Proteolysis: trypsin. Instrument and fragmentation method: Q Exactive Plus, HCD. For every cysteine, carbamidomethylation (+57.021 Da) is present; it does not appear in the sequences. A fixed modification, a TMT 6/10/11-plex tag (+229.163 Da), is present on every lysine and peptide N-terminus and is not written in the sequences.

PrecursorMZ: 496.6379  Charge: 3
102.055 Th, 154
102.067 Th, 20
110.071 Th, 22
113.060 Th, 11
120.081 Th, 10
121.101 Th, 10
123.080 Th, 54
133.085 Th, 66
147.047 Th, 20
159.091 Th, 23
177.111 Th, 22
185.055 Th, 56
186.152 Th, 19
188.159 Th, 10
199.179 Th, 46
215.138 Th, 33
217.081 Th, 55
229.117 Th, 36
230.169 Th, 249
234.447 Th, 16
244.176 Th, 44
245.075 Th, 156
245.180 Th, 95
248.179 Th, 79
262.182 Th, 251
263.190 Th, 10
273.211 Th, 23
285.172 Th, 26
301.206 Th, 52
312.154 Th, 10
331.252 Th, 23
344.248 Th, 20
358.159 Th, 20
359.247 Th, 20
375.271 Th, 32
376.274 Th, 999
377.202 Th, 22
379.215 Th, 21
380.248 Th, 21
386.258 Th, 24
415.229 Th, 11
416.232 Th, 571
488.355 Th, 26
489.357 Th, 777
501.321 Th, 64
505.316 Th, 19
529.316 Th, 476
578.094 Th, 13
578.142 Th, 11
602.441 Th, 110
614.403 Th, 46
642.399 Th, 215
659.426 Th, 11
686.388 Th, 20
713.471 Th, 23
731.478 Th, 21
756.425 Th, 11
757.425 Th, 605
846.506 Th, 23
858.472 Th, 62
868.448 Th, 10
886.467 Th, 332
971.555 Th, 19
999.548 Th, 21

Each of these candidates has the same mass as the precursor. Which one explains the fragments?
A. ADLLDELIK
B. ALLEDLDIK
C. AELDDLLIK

Chosen: A (ADLLDELIK).

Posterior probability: 99%
Matched peaks: 102.055 Imm-E, 217.081 internal DE-CO, 229.117 internal DL, 230.169 whole tag, 245.075 internal DE, 245.180 y(2)^2, 273.211 a(1), 301.206 b(1), 358.159 internal LDE, 359.247 y(1)-NH3, 376.274 y(1), 416.232 b(2), 489.357 y(2), 501.321 a(3), 529.316 b(3), 602.441 y(3), 614.403 a(4), 642.399 b(4), 713.471 y(4)-H2O, 731.478 y(4), 757.425 b(5), 846.506 y(5), 858.472 a(6), 886.467 b(6), 971.555 a(7), 999.548 b(7)